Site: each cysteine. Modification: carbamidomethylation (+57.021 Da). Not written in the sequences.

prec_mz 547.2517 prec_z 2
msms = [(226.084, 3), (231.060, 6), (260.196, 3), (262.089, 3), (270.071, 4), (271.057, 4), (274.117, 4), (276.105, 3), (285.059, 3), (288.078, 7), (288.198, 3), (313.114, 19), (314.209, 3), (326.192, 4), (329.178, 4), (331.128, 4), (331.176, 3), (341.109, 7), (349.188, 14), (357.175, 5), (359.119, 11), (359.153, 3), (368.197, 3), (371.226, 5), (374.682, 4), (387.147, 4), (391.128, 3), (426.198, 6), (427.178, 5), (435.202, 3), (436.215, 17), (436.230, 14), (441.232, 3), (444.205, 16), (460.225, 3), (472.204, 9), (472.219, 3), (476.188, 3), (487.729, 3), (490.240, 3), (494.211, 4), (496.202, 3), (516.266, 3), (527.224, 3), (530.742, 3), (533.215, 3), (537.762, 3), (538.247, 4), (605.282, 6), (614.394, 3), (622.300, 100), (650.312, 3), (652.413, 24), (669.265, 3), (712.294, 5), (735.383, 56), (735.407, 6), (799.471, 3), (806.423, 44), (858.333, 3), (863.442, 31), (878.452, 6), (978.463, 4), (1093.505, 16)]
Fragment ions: {"b2": 231.060, "b3-H2O": 270.071, "b3-NH3": 271.057, "int. WS": 274.117, "b3": 288.078, "b4-H2O": 341.109, "y3": 349.188, "int. N[+0.9840]GAI": 357.175, "b4": 359.119, "y6^2": 368.197, "y4": 436.215, "a5": 444.205, "b5": 472.204, "prec-H2O^2": 538.247, "y5-NH3": 605.282, "y5": 622.300, "y6": 735.383, "y7": 806.423, "b8-H2O": 858.333, "y8": 863.442, "y9": 978.463}
Putative IDs:
1. DN[+0.9840]GAIWSMAK | secure, 98%
Modified residues: deamidation on N2
Calculated monoisotopic mass: 1092.4910 Da
Error: -2.0 ppm
Intensity explained: 63%
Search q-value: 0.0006
Source protein: Flagellin FljL (fljL, P18914)
Protein positions: 43-52
Species: Caulobacter vibrioides
Precursor neutral mass: 1092.489 Da
Order taken from the database: M8-K10

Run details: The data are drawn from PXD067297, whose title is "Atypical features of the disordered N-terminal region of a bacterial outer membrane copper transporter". The sample originates from Caulobacter vibrioides NA1000. Caulobacter vibrioides strains with mutated or truncated PcoB (outer membrane copper transporter) and PcoA were compared by proteomics of periplasmic/outer membrane fractions. The study asks how the PcoB N-terminal domain affects PcoA and PcoB abundance and stability. Sample conditions: strain: NA1000; medium: PYE. Cleavage enzyme: trypsin. For these measurements the instrument was timsTOF Pro.